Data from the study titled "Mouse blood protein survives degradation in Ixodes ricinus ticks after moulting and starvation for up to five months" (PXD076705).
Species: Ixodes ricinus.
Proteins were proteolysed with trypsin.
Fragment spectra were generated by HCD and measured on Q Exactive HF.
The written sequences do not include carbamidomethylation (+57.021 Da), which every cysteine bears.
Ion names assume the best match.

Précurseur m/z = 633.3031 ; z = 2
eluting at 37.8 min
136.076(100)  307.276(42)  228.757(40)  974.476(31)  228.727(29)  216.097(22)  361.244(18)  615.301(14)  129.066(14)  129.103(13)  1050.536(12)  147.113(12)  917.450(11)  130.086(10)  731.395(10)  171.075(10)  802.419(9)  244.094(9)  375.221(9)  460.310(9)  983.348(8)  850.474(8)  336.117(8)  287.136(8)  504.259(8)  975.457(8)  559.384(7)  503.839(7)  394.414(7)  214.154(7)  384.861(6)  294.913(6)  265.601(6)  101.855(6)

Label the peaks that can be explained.
147.113 -> y1 +K, 375.221 -> y3 +LD, 504.259 -> y4 +E, 731.395 -> y6 +VQ, 802.419 -> y7 +A, 917.450 -> y8 +D, 974.476 -> y9 +G, 129.066 -> b2 +GA, 129.103 -> y1-18, 130.086 -> y1-17, 615.301 -> y5-17, 336.117 -> internal-YGD, 136.076 -> Imm-Y

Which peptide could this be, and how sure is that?
1. GAYGDAVQELDK | 99%